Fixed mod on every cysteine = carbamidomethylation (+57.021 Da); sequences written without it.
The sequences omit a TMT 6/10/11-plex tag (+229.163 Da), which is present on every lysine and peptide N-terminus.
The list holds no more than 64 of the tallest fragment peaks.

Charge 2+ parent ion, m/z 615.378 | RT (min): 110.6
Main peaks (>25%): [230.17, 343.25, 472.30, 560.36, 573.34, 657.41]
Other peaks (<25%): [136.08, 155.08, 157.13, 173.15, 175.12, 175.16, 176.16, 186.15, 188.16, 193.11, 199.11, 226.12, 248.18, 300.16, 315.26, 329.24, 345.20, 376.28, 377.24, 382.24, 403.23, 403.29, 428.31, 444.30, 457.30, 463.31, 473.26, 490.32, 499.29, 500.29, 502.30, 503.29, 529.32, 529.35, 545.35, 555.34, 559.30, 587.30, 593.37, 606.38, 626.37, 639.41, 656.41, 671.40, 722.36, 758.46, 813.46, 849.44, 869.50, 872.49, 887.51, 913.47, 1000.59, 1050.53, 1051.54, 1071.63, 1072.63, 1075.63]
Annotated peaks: 376.28 y_1 +K, 463.31 y_2 +S, 560.36 y_3 +P, 657.41 y_4 +P, 758.46 y_5 +T, 887.51 y_6 +E, 343.25 b_1 +L, 472.30 b_2 +E, 573.34 b_3 +T, 639.41 y_4-18, 869.50 y_6-18, 555.34 b_3-18, 315.26 a_1, 444.30 a_2, 545.35 a_3, 606.38 precursor-18(2+), 199.11 internal-TP, 230.17 intact tag
Leading candidate: LETPPSK 99%
Theoretical neutral mass: 1228.7433 Da
Bonds covered: 6 of 6
Protein: Nuclear pore complex protein Nup214 (NUP214, P35658)
Species: Homo sapiens
Observed mass: 1228.741 Da
Residues whose order the peaks leave open: none

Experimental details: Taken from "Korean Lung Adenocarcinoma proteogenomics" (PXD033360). Organism: Homo sapiens. Experimental condition: material: lung tissue; clinical group: never-smoker lung adenocarcinoma without EGFR or ALK alteration; extract: tryptic peptides, high-pH reversed-phase fraction, global proteome; fraction: 21. Proteolytic enzyme: trypsin. Recorded with HCD fragmentation (instrument: Q Exactive).